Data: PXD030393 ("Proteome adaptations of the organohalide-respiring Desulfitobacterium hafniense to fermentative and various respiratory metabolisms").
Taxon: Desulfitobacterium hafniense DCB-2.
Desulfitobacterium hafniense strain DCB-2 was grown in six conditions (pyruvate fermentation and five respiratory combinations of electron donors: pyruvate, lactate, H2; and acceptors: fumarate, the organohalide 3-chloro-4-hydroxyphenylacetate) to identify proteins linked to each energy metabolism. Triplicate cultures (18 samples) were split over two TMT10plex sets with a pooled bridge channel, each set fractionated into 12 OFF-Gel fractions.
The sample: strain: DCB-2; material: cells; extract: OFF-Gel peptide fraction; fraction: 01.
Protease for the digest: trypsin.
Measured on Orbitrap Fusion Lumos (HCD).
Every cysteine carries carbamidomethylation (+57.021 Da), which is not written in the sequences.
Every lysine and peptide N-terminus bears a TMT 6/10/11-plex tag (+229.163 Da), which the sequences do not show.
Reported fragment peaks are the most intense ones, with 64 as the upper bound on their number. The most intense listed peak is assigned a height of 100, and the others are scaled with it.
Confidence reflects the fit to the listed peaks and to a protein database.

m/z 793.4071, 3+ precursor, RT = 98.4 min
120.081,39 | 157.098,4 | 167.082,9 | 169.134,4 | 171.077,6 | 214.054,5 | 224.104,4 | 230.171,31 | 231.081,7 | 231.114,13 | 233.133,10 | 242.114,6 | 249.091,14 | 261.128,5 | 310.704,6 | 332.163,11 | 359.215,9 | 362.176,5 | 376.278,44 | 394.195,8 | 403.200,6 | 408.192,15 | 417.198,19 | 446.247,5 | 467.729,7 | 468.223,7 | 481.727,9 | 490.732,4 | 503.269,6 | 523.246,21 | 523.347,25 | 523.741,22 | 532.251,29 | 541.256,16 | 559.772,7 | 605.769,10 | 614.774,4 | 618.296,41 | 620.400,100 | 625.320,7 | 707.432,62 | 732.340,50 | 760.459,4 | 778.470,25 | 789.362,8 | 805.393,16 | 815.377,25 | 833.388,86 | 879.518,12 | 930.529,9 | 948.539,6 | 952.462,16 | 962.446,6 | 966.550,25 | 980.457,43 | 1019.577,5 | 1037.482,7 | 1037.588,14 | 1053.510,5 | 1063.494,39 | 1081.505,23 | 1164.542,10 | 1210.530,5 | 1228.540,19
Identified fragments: 620.400 = y3, 833.388 = b6, 707.432 = y4, 732.340 = b5, 376.278 = y1, 980.457 = b7, 618.296 = b4, 120.081 = imm. F, 1063.494 = b8-H2O, 230.171 = whole tag, 523.347 = y2, 815.377 = b6-H2O, 778.470 = y5, 966.550 = y7, 1081.505 = b8, 1228.540 = b9, 805.393 = a6, 952.462 = a7, 1037.588 = y8, 249.091 = int TM(ox), 879.518 = y6, 332.163 = int M(ox)IA, 233.133 = int M(ox)I-CO, 1164.542 = b9-CH4SO, 359.215 = b1, 231.081 = int TM(ox)-H2O, 962.446 = b7-H2O, 503.269 = b3, 948.539 = y7-H2O, 403.200 = int ASPF, 310.704 = y3++, 1019.577 = y8-H2O, 446.247 = b2, 261.128 = int M(ox)I, 1053.510 = a8, 1210.530 = b9-H2O, 362.176 = int TM(ox)I, 760.459 = y5-H2O
Call: ESGDNTFTM(ox)IASTASPFK (near certain, 99%)
Precursor mass error: +4.9 ppm
Matched intensity: 77%
Cleavages seen: 17 of 17
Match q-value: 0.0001